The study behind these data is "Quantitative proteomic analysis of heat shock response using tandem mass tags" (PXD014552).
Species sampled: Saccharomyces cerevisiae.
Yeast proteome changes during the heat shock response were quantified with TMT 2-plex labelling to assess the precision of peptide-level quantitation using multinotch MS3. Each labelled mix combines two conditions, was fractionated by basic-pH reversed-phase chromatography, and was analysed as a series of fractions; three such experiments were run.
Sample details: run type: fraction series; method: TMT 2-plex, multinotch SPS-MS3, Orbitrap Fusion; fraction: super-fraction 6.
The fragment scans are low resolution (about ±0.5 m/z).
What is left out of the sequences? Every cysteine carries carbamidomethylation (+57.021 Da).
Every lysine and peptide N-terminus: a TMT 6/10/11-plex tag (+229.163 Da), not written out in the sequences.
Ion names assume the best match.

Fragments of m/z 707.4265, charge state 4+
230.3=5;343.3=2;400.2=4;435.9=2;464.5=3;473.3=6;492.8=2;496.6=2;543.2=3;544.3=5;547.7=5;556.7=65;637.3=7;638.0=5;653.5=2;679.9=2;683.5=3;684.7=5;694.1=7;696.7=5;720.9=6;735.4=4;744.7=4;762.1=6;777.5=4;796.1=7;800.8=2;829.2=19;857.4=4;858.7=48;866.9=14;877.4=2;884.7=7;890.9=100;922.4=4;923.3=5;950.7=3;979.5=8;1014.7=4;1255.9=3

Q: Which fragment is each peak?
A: 473.3 (y2 +PK), 544.3 (y3 +A), 556.7 (y8^2), 720.9 (y11^2 +TLD), 777.5 (y12^2 +I), 950.7 (y15^2 +GEC), 829.2 (y19^3), 343.3 (b1 +I), 464.5 (b5^2), 694.1 (b9^2), 744.7 (b10^2 +T), 858.7 (b12^2 +LD), 683.5 (y4-NH3), 1255.9 (b8-H2O)

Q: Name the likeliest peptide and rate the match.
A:
* IVKAGGECITLDQLAVRAPK 99%